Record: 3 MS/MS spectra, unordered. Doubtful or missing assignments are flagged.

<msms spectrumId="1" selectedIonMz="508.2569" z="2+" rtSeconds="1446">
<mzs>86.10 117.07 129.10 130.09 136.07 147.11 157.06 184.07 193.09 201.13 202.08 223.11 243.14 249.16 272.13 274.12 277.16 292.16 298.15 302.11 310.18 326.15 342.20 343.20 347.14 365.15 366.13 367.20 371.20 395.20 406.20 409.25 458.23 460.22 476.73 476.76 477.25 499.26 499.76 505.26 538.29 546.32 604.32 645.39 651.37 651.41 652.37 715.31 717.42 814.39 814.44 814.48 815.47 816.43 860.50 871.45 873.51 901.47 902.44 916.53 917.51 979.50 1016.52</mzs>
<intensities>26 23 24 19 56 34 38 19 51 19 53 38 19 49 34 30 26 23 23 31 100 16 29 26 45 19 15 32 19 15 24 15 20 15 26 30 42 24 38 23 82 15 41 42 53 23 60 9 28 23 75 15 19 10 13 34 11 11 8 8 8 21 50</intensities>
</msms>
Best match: unknown

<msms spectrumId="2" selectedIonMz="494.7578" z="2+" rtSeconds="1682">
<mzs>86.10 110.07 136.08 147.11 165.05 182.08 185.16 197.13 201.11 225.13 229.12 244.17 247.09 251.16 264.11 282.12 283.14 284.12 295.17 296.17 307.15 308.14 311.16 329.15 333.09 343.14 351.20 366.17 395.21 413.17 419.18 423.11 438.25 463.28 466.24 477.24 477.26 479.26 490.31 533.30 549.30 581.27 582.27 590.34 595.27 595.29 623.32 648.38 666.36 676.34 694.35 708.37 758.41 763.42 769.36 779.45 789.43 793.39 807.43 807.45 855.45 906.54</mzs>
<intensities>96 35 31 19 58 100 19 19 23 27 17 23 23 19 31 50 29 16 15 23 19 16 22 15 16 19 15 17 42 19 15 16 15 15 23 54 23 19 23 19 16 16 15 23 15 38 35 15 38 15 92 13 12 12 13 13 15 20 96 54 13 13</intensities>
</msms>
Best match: no peptide assigned

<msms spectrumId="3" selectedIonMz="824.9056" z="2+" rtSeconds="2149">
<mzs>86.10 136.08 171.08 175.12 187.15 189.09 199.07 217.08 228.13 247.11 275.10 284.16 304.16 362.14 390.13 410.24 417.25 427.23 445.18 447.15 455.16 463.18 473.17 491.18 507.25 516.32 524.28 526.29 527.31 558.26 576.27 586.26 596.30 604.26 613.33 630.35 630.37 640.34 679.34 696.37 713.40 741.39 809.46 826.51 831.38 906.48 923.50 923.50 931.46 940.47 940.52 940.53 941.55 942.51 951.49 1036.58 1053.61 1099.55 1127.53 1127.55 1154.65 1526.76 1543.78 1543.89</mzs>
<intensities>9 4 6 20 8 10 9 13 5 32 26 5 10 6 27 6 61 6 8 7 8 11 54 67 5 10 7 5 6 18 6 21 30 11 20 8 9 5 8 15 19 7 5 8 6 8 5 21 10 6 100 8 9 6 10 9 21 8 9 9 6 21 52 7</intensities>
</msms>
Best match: no reliable match

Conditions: The sample under study is from Schistosoma haematobium. Adult/egg ES from 72 h serum-free Basch culture, tegument by freeze/thaw/vortex, SEA by urea/SDS lysis; OFFGEL fractionation (24 fractions) or in-solution trypsin digest; C18 nanoLC, TripleTOF 5600 DDA (IDA, top 20). Sample conditions: run type: fraction series; strain: Egyptian strain; extract: OFFGEL fraction, trypsin digest; fraction: 3. Protease used: trypsin. Spectra were acquired on TripleTOF 5600.